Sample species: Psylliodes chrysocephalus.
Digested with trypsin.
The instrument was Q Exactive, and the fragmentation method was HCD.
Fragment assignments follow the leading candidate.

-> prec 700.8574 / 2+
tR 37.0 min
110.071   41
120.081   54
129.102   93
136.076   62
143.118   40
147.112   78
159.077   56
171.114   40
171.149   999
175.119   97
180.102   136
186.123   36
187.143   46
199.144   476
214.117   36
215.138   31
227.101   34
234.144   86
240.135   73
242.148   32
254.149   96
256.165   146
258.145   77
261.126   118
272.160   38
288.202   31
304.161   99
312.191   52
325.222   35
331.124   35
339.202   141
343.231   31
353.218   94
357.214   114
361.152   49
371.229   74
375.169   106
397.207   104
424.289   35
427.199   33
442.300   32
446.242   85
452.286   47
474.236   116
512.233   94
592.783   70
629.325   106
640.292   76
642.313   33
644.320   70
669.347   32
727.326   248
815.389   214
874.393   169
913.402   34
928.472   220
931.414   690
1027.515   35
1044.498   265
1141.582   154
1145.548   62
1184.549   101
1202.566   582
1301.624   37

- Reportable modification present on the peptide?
  No modification to report.

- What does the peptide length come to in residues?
  A total of 13 residues.

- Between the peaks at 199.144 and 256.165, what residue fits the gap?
  The gap amounts to 57.021; the matching residue is glycine (G) at residue mass 57.021.

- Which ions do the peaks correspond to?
    120.081 imm(F)
  129.102 y1-H2O
  136.076 imm(Y)
  143.118 int(LG-CO)
  147.112 y1
  159.077 int(GT)
  171.114 int(LG)
  171.149 a2
  187.143 int(TL-CO)
  199.144 b2
  215.138 int(TL)
  234.144 y2
  240.135 int(VGT-H2O)
  254.149 int(GTL-H2O)
  256.165 b3
  258.145 int(VGT)
  272.160 int(GTL)
  331.124 int(SQD)
  339.202 b4-H2O
  357.214 b4
  371.229 int(VGTL)
  397.207 y3
  452.286 b5-H2O
  512.233 y4
  592.783 y11-H2O++
  640.292 y5
  642.313 y12-H2O++
  727.326 y6
  874.393 y7
  913.402 y8-H2O
  931.414 y8
  1044.498 y9
  1145.548 y10
  1184.549 y11-H2O
  1202.566 y11
  1301.624 y12

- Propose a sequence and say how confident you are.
  VVGTLGFSQDYSK
Confidence: 99%
Likely also present: IM[Oxidation]NVIGEPIDER, 2+, precursor 701.36. Ions: y1 175.119, b2 261.126, y2 304.161, b3 375.169, b4 474.236, y5 629.325, y7 815.389, y8 928.472, y10 1141.582